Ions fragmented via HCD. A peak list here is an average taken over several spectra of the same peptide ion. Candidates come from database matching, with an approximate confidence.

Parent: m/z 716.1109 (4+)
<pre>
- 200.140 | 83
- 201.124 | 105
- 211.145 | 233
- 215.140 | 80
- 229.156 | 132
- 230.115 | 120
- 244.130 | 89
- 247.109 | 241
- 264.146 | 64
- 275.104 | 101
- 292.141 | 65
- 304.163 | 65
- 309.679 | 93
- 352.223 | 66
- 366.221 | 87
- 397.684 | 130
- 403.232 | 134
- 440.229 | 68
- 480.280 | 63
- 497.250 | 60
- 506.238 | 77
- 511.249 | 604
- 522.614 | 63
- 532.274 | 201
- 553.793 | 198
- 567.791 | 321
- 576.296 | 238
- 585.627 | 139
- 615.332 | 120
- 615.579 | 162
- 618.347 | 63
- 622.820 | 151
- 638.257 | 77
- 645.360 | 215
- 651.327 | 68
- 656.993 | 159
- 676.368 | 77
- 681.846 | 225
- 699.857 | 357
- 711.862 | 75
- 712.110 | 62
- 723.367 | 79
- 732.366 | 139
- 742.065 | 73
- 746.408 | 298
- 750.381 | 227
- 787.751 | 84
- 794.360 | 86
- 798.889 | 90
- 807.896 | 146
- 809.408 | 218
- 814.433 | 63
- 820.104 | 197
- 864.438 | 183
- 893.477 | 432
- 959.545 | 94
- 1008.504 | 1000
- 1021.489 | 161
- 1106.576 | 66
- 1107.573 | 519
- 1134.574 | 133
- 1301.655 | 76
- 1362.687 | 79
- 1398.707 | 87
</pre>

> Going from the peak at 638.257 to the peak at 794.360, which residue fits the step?
The separation is 156.103, consistent with arginine (R) at residue mass 156.101.

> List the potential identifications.
Q(-17.03)YEPHRINIIDTPGHVDFTIEVER
Estimated confidence: secure

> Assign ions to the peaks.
[(215.14, "int(TI)"), (247.11, "a2"), (275.10, "b2"), (292.14, "int(PGH)"), (304.16, "y2"), (397.68, "b6^2"), (403.23, "y3"), (506.24, "int(PGHVD)"), (511.25, "b8^2"), (532.27, "y4"), (567.79, "b9^2"), (585.63, "b15^3"), (615.33, "b10-18^2"), (618.35, "int(PHRIN)"), (622.82, "y10^2"), (638.26, "b5"), (645.36, "y5"), (651.33, "y11^2"), (656.99, "b17^3"), (681.85, "b11^2"), (699.86, "y12^2"), (711.86, "precursor-17^4"), (712.11, "precursor-17^4 isotope"), (723.37, "b12-18^2"), (732.37, "b12^2"), (742.07, "y19^3"), (746.41, "y6"), (750.38, "y13^2"), (787.75, "y20^3"), (794.36, "b6"), (798.89, "y14-18^2"), (807.90, "y14^2"), (809.41, "b14^2"), (820.10, "y21^3"), (864.44, "y15^2"), (893.48, "y7"), (1008.50, "y8"), (1021.49, "b8"), (1106.58, "a9"), (1107.57, "y9"), (1134.57, "b9"), (1301.66, "y11"), (1362.69, "b11"), (1398.71, "y12")]

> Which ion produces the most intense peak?
The peak at m/z 1008.504 comes from y8, that is, the last 8 residues (DFTIEVER), charge 1+.

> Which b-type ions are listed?
b2, b5, b6, b8, b9, b11, b12, b14, b15 and b17.